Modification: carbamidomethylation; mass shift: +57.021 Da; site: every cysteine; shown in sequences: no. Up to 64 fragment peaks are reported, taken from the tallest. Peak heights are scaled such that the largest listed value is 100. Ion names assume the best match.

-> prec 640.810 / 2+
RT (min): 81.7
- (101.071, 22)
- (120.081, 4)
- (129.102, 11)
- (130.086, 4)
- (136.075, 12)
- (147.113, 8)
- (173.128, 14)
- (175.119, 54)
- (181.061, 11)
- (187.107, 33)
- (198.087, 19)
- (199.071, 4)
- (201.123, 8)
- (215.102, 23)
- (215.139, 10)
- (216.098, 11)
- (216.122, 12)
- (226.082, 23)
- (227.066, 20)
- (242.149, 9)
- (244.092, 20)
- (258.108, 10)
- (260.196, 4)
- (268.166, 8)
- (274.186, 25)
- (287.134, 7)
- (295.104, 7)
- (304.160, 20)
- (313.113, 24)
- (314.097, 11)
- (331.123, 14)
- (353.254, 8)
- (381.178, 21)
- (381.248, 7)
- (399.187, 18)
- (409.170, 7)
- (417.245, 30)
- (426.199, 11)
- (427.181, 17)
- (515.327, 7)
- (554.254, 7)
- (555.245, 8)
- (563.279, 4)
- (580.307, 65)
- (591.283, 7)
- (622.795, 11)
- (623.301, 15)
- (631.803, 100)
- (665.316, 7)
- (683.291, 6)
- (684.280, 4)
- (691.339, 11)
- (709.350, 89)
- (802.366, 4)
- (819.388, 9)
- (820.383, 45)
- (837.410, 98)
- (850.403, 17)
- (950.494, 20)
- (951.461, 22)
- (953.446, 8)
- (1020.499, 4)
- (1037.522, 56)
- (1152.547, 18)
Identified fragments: 175.119 is y(1); 304.160 is y(2); 417.245 is y(3); 580.307 is y(4); 709.350 is y(5); 837.410 is y(6); 950.494 is y(7); 1037.522 is y(8); 1152.547 is y(9); 244.092 is b(2); 331.123 is b(3); 287.134 is y(2)-NH3; 563.279 is y(4)-NH3; 691.339 is y(5)-H2O; 819.388 is y(6)-H2O; 820.383 is y(6)-NH3; 1020.499 is y(8)-NH3; 226.082 is b(2)-H2O; 227.066 is b(2)-NH3; 313.113 is b(3)-H2O; 314.097 is b(3)-NH3; 426.199 is b(4)-H2O; 427.181 is b(4)-NH3; 554.254 is b(5)-H2O; 555.245 is b(5)-NH3; 683.291 is b(6)-H2O; 684.280 is b(6)-NH3; 101.071 is a(1); 216.098 is a(2); 631.803 is p-H2O++; 173.128 is SL-CO internal; 201.123 is SL internal; 242.149 is LQ internal; 258.108 is QE internal; 136.075 is immonium Y
Interpretation: QDSLQEYLER (0.99)
PTMs: none
Share of listed intensity explained: 72%
Bonds covered: 9 of 9
Protein's organism: Homo sapiens
Precursor neutral mass: 1279.605 Da
Residues the ladder does not order: none

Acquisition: Species sampled: Homo sapiens. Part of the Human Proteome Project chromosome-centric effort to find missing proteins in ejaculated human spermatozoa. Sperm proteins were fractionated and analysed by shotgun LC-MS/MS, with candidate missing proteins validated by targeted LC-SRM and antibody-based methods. Conditions of this sample: material: ejaculated spermatozoa. enzyme=trypsin. MS/MS fragmentation: HCD.